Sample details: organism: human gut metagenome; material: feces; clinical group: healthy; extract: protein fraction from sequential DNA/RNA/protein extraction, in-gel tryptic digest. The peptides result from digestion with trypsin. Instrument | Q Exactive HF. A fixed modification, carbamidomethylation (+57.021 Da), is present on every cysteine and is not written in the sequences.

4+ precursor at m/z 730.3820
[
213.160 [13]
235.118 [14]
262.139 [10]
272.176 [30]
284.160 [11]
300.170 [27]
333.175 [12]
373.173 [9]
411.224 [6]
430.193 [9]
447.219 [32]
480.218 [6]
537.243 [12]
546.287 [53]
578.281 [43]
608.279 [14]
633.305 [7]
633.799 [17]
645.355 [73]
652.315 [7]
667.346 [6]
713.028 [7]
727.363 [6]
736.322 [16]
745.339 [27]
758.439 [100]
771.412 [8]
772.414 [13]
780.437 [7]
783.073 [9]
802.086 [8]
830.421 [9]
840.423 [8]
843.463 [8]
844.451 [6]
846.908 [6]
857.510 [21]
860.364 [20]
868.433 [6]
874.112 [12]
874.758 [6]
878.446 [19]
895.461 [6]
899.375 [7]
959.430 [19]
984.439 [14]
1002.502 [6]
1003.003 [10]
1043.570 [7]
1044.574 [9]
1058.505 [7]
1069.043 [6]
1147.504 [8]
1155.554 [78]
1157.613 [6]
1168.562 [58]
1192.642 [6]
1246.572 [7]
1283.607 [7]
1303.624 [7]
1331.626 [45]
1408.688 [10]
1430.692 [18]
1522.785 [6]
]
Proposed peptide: LWTNGPIADKLQQGLQPVVDHATCSR(+14.02), probability 0.85
Mods: methylation on R26 | Chemical formula: C127H204N38O39S | Theoretical neutral mass: 2917.4869 Da | Mass error: +4.1 ppm | Bond coverage: 14 of 25 | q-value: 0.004 | Neutral mass: 2917.499 Da
Fragment ions: 272.176 a2 | 300.170 b2 | 373.173 y6²⁺ | 411.224 int PVVD | 480.218 y8²⁺ | 537.243 y4 | 578.281 y10²⁺ | 608.279 y5 | 633.305 y11-H2O²⁺ | 633.799 y11-NH3²⁺ | 652.315 b6-NH3 | 713.028 y19³⁺ | 727.363 y13²⁺ | 745.339 y6 | 783.073 y21³⁺ | 802.086 y22³⁺ | 846.908 y15-NH3²⁺ | 860.364 y7 | 959.430 y8 | 1058.505 y9 | 1069.043 y19²⁺ | 1155.554 y10 | 1192.642 b11-NH3 | 1283.607 y11 | 1522.785 b14